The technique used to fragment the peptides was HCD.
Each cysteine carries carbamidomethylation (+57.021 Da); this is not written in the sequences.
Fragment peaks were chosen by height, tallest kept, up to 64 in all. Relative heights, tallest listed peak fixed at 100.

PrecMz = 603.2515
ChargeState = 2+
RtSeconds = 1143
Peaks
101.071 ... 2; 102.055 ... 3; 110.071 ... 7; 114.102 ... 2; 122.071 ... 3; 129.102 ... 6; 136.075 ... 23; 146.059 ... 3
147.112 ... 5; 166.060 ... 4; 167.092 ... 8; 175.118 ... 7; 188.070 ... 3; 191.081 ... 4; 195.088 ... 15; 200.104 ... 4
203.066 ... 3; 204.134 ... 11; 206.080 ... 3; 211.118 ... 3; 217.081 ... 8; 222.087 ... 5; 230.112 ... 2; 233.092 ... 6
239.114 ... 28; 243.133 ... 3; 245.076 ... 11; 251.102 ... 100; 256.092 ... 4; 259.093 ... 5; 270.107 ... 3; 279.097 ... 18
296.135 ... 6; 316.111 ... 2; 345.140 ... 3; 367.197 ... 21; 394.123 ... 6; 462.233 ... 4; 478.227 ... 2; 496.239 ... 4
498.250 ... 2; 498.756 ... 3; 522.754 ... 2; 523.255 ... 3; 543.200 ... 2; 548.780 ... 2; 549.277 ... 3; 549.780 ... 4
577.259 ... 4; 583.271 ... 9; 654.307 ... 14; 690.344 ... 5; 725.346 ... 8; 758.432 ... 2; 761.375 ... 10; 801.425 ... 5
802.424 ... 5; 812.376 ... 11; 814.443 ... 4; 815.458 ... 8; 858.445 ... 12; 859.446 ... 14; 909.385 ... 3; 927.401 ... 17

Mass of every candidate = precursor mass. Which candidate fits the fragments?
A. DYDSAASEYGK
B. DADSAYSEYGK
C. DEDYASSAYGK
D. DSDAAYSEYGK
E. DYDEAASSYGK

A: DYDSAASEYGK. b and y ion matches: 11 for A, 5 for B, 4 for C, 6 for D and 7 for E.

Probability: 99%
Fragment assignments: y1 at 147.112; y2 at 204.134; y3 at 367.197; y4 at 496.239; y5 at 583.271; y6 at 654.307; y7 at 725.346; y8 at 812.376; y9 at 927.401; b2 at 279.097; b3 at 394.123; y1-H2O at 129.102; y4-H2O at 478.227; y9-H2O at 909.385; a2 at 251.102; internal DS at 203.066; internal SE at 217.081; internal SAA at 230.112; internal DSAA at 345.140; imm. E at 102.055; imm. Y at 136.075